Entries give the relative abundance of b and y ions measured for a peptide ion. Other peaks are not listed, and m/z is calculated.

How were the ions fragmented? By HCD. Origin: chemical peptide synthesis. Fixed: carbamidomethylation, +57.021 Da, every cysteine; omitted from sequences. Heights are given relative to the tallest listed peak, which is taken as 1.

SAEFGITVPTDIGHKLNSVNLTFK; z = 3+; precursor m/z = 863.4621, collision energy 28
[147.113, 0.05] <y1>
[159.076, 0.19] <b2>
[288.119, 0.30] <b3>
[435.187, 0.06] <b4>
[492.209, 0.14] <b5>
[605.293, 0.09] <b6>
[735.925, 0.08] <y13^2>
[805.409, 0.03] <b8>
[892.489, 1.00] <y16^2>
[942.023, 0.29] <y17^2>
[992.547, 0.90] <y18^2>
[1049.089, 0.21] <y19^2>
[1077.599, 0.50] <y20^2>
[1151.134, 0.16] <y21^2>
[1215.655, 0.04] <y22^2>

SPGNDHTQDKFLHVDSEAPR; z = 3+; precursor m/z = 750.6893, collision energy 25
[343.209, 0.20] <y3>
[356.156, 0.13] <b4>
[455.723, 0.46] <y8^2>
[471.183, 0.41] <b5>
[512.265, 0.12] <y9^2>
[559.283, 0.55] <y5>
[585.799, 0.18] <y10^2>
[608.242, 0.15] <b6>
[614.273, 0.23] <b11^2>
[649.846, 0.65] <y11^2>
[670.815, 0.67] <b12^2>
[674.310, 0.58] <y6>
[739.345, 1.00] <b13^2>
[773.379, 0.64] <y7>
[788.879, 0.70] <b14^2>
[821.913, 0.26] <y14^2>
[846.392, 0.43] <b15^2>
[890.442, 0.65] <y15^2>
[910.438, 0.39] <y8>
[947.956, 0.14] <y16^2>
[952.375, 0.43] <b9>
[954.430, 0.28] <b17^2>
[1004.977, 0.12] <y17^2>
[1033.488, 0.19] <y18^2>

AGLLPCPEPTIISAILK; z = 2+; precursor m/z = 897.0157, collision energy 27
[147.113, 0.01] <y1>
[242.150, 0.53] <b3>
[260.197, 0.02] <y2>
[355.234, 0.14] <b4>
[373.281, 0.01] <y3>
[444.318, 0.01] <y4>
[452.287, 0.02] <b5>
[478.313, 0.01] <y9^2>
[531.350, 0.02] <y5>
[591.361, 0.05] <y11^2>
[612.317, 0.06] <b6>
[644.434, 0.02] <y6>
[671.376, 0.07] <y12^2>
[709.370, 0.01] <b7>
[719.902, 1.00] <y13^2>
[757.518, 0.01] <y7>
[776.444, 0.16] <y14^2>
[838.413, 0.01] <b8>
[858.566, 0.01] <y8>
[955.619, 0.09] <y9>
[1084.661, 0.01] <y10>
[1149.597, 0.01] <b11>
[1181.714, 0.45] <y11>
[1262.681, 0.01] <b12>
[1341.745, 0.05] <y12>
[1438.797, 0.63] <y13>
[1533.834, 0.01] <b15>
[1551.881, 0.01] <y14>

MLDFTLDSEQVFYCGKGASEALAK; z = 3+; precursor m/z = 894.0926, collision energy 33
[147.113, 0.58] <y1>
[218.150, 0.26] <y2>
[245.132, 0.72] <b2>
[331.234, 0.22] <y3>
[360.159, 1.00] <b3>
[627.811, 0.21] <y12^2>
[701.345, 0.22] <y13^2>
[746.404, 0.51] <y8>
[931.521, 0.30] <y10>
[980.459, 0.44] <y18^2>
[1037.001, 0.51] <y19^2>
[1087.525, 0.39] <y20^2>
[1091.551, 0.54] <y11>
[1254.615, 0.68] <y12>
[1401.683, 0.72] <y13>
[1500.752, 0.35] <y14>

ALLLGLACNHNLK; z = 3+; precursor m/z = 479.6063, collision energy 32
[147.113, 0.23] <y1>
[185.128, 1.00] <b2>
[260.197, 0.10] <y2>
[298.213, 0.32] <b3>
[313.174, 0.01] <y5^2>
[374.240, 0.17] <y3>
[393.190, 0.14] <y6^2>
[411.297, 0.01] <b4>
[428.708, 0.48] <y7^2>
[468.318, 0.01] <b5>
[485.250, 0.25] <y8^2>
[511.299, 0.16] <y4>
[513.761, 0.94] <y9^2>
[570.303, 0.60] <y10^2>
[625.342, 0.17] <y5>
[626.845, 0.18] <y11^2>
[683.387, 0.01] <y12^2>
[785.372, 0.35] <y6>
[856.409, 0.58] <y7>
[969.493, 0.07] <y8>
[1026.515, 0.39] <y9>
[1139.599, 0.03] <y10>

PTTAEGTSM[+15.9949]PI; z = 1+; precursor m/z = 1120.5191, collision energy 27
[229.155, 0.37] <y2>
[371.193, 0.25] <b4>
[376.190, 0.37] <y3>
[500.235, 0.48] <b5>
[658.304, 0.36] <b7>
[745.336, 0.48] <b8>
[892.372, 1.00] <b9>

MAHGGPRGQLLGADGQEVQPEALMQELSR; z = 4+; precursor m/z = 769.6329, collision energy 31
[175.119, 0.06] <y1>
[262.151, 0.08] <y2>
[298.145, 0.14] <b9^3>
[340.144, 0.11] <b3>
[375.235, 0.07] <y3>
[382.192, 0.02] <y6^2>
[397.165, 0.04] <b4>
[446.714, 0.04] <b9^2>
[454.187, 0.03] <b5>
[503.256, 0.08] <b10^2>
[504.278, 0.07] <y4>
[559.271, 0.06] <b17^3>
[559.798, 0.13] <b11^2>
[587.300, 0.26] <y10^2>
[588.309, 0.20] <b12^2>
[623.827, 0.20] <b13^2>
[632.336, 0.18] <y5>
[651.330, 0.01] <y11^2>
[681.341, 0.36] <b14^2>
[707.341, 0.03] <b7>
[709.852, 0.21] <b15^2>
[710.345, 0.16] <b21^3>
[763.377, 0.27] <y6>
[765.385, 0.08] <y13^2>
[773.881, 0.43] <b16^2>
[829.414, 0.05] <y14^2>
[838.402, 0.83] <b17^2>
[876.461, 0.17] <y7>
[887.936, 0.16] <b18^2>
[892.421, 0.03] <b9>
[947.498, 0.21] <y8>
[951.966, 0.12] <b19^2>
[1005.505, 0.05] <b10>
[1076.541, 0.09] <y9>
[1100.532, 0.02] <b22^2>
[1118.589, 0.10] <b11>
[1156.581, 0.03] <y21^2>
[1173.593, 1.00] <y10>
[1175.610, 0.28] <b12>
[1246.647, 0.06] <b13>
[1286.623, 0.02] <b25^2>
[1301.652, 0.10] <y11>
[1361.674, 0.03] <b14>
[1418.696, 0.02] <b15>

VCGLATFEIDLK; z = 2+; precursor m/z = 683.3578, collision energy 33
[147.113, 0.23] <y1>
[260.106, 0.74] <b2>
[260.197, 0.48] <y2>
[317.128, 0.85] <b3>
[375.224, 0.43] <y3>
[430.212, 0.07] <b4>
[488.308, 0.41] <y4>
[501.249, 0.03] <b5>
[602.297, 0.03] <b6>
[617.350, 0.30] <y5>
[633.824, 0.03] <y11^2>
[764.419, 0.37] <y6>
[865.467, 0.71] <y7>
[936.504, 0.98] <y8>
[1049.588, 0.21] <y9>
[1106.609, 1.00] <y10>
[1266.640, 0.14] <y11>

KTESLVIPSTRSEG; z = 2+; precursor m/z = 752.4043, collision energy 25
[230.150, 0.05] <b2>
[359.193, 0.04] <b3>
[446.225, 0.03] <b4>
[559.309, 0.15] <b5>
[606.851, 0.04] <b11^2>
[636.295, 0.03] <y6>
[658.377, 0.23] <b6>
[714.888, 0.11] <b13^2>
[733.348, 1.00] <y7>
[771.461, 0.43] <b7>
[846.432, 0.41] <y8>
[945.500, 0.33] <y9>
[1058.584, 0.07] <y10>
[1145.616, 0.10] <y11>
[1274.659, 0.08] <y12>
[1375.706, 0.08] <y13>

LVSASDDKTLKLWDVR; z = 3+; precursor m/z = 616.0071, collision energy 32
[175.119, 0.09] <y1>
[195.111, 0.01] <y3^2>
[213.160, 0.28] <b2>
[274.187, 1.00] <y2>
[300.192, 0.04] <b3>
[371.229, 0.01] <b4>
[389.214, 0.05] <y3>
[408.740, 0.01] <y6^2>
[458.261, 0.01] <b5>
[465.282, 0.01] <y7^2>
[515.806, 0.01] <y8^2>
[573.288, 0.01] <b6>
[575.294, 0.11] <y4>
[579.853, 0.08] <y9^2>
[637.367, 0.08] <y10^2>
[688.378, 0.14] <y5>
[694.880, 0.04] <y11^2>
[738.396, 0.16] <y12^2>
[773.915, 0.11] <y13^2>
[786.917, 0.01] <b14^2>
[816.473, 0.10] <y6>
[817.431, 0.93] <y14^2>
[866.965, 0.10] <y15^2>
[917.457, 0.01] <b9>
[929.557, 0.06] <y7>
[1030.604, 0.11] <y8>
[1158.699, 0.03] <y9>
[1388.753, 0.01] <y11>
[1475.785, 0.01] <y12>

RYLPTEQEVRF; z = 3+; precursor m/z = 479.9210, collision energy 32
[166.086, 0.10] <y1>
[265.658, 0.01] <b4^2>
[316.182, 0.02] <b5^2>
[320.172, 0.16] <b2>
[322.187, 0.13] <y2>
[421.256, 0.31] <y3>
[433.256, 1.00] <b3>
[503.254, 0.01] <y8^2>
[550.298, 0.34] <y4>
[631.356, 0.20] <b5>
[678.357, 0.44] <y5>
[760.399, 0.14] <b6>
[807.400, 0.17] <y6>
[888.457, 0.02] <b7>
[908.447, 0.06] <y7>